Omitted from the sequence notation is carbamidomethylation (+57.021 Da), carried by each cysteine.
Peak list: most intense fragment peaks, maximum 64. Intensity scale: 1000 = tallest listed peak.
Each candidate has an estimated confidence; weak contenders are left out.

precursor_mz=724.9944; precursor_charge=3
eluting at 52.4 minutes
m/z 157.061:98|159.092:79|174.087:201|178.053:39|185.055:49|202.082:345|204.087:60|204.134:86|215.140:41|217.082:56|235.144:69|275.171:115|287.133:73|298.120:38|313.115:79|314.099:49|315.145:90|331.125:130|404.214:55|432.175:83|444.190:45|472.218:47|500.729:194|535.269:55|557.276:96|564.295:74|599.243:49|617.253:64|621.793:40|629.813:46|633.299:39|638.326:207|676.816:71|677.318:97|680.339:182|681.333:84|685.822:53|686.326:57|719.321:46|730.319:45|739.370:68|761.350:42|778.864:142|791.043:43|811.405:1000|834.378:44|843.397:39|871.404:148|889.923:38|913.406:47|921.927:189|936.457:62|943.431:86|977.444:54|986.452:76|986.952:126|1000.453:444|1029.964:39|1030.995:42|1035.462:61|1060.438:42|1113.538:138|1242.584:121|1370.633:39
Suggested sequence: NSETGQWQEIGGM[+15.9949]TPHEAGK - 99%
Chemical formula: C90H137N27O34S | Mass error: +3.3 ppm | Protein: Fibronectin type-III domain-containing protein (WBGene00107389, A0A8R1UDF7) | Residues: 2226-2245 | Taxon: Pristionchus pacificus | Measured neutral mass: 2171.961 Da
Interpreted peaks:
ion	m/z
imm(W)	159.092
a2	174.087
b2-NH3	185.055
b2	202.082
y2	204.134
internal-SE	217.082
y3	275.171
internal-TGQ	287.133
b3-H2O	313.115
b3-NH3	314.099
internal-QW	315.145
b3	331.125
y4	404.214
b4	432.175
internal-WQE	444.190
y9²⁺	472.218
y10²⁺	500.729
y11²⁺	557.276
b6-H2O	599.243
b6	617.253
y12²⁺	621.793
y6	638.326
y13-H2O²⁺	676.816
y13-H2O²⁺ M+1	677.318
y13²⁺	685.822
y13²⁺ M+1	686.326
precursor-NH3³⁺	719.321
y7	739.370
y14²⁺	778.864
y15-NH3²⁺	834.378
y16²⁺	871.404
y17-CH4SO²⁺	889.923
y17-NH3²⁺	913.406
y17²⁺	921.927
y10-CH4SO	936.457
y9	943.431
y18-H2O²⁺	977.444
y18²⁺	986.452
y18²⁺ M+1	986.952
y10	1000.453
y19²⁺	1029.964
b9	1060.438
y11	1113.538
y12	1242.584
y13	1370.633

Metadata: Species in the dataset: Caenorhabditis briggsae and Pristionchus pacificus. The sample: material: whole animals (gravid adults); genotype: wild type; treatment: IgG control (rabbit IgG); time: adult; extract: immunoprecipitation. Cleavage enzyme: trypsin. Recorded with HCD fragmentation (instrument: Q Exactive Plus).